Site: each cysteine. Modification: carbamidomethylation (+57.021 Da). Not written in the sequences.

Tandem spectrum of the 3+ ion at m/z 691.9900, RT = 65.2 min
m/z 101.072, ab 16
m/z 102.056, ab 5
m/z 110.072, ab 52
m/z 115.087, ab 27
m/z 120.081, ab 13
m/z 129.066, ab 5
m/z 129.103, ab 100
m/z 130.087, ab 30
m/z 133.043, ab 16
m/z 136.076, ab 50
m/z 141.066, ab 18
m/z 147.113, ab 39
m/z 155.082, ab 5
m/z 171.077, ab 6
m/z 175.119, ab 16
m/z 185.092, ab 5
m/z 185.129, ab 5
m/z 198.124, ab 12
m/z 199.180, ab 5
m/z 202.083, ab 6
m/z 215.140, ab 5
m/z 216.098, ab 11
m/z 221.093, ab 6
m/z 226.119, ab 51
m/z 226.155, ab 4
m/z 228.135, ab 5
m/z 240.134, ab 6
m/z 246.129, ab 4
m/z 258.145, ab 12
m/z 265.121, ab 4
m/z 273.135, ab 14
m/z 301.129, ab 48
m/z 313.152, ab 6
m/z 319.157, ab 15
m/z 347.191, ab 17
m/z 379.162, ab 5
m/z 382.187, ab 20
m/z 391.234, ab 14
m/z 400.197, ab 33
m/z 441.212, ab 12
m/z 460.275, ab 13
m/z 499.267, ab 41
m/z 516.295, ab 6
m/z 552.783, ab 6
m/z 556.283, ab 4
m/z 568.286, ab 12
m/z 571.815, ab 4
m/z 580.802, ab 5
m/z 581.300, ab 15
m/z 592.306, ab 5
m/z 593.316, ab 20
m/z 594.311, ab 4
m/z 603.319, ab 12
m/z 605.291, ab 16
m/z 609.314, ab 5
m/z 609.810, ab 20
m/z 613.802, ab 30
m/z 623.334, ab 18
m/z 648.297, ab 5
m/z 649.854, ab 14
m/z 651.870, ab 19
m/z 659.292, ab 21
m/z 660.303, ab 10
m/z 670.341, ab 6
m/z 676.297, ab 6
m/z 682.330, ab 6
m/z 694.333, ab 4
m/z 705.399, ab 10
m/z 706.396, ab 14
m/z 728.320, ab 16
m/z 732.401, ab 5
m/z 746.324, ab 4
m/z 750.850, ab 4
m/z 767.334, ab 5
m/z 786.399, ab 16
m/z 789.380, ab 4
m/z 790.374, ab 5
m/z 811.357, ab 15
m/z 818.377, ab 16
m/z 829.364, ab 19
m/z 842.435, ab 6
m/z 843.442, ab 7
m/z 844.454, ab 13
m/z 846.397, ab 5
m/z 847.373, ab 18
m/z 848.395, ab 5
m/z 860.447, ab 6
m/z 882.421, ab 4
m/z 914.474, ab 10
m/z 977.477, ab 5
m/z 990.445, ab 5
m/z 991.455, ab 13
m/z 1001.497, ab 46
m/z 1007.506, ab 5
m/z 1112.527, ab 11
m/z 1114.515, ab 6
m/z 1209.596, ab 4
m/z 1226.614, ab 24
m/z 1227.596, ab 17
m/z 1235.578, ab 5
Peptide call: HYVVCSTPQ[+0.9840]SQYYLAEK (tentative); else HYVVCSTPQSQYYLAEK selected as M+1 (tentative)
A deamidated peptide is hard to tell from a heavier isotope of the unmodified one.
Taxon: Homo sapiens
Observed mass: 2072.948 Da
Assigned peaks for the leading candidate: 129.103 [y1-H2O], 110.072 [imm. H], 136.076 [imm. Y], 301.129 [b2], 1001.497 [y8], 499.267 [b4], 147.113 [y1], 400.197 [b3], 130.087 [y1-NH3], 659.292 [b5], 382.187 [b3-H2O], 829.364 [b7-H2O], 623.334 [y5], 847.373 [b7], 1227.596 [y10], 347.191 [y3], 605.291 [y10-H2O^2+], 728.320 [b6-H2O], 101.072 [imm. Q], 786.399 [y6], 133.043 [imm. C(cam)], 273.135 [a2], 460.275 [y4], 258.145 [y2-H2O], 1112.527 [y9-H2O], 216.098 [int(SQ)], 914.474 [y7], 102.056 [imm. E], 185.129 [int(LA)], 379.162 [int(SQY)], 746.324 [b6], 1209.596 [y10-H2O]

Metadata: The sample is from Homo sapiens. Digest: trypsin. How were the ions fragmented? By HCD.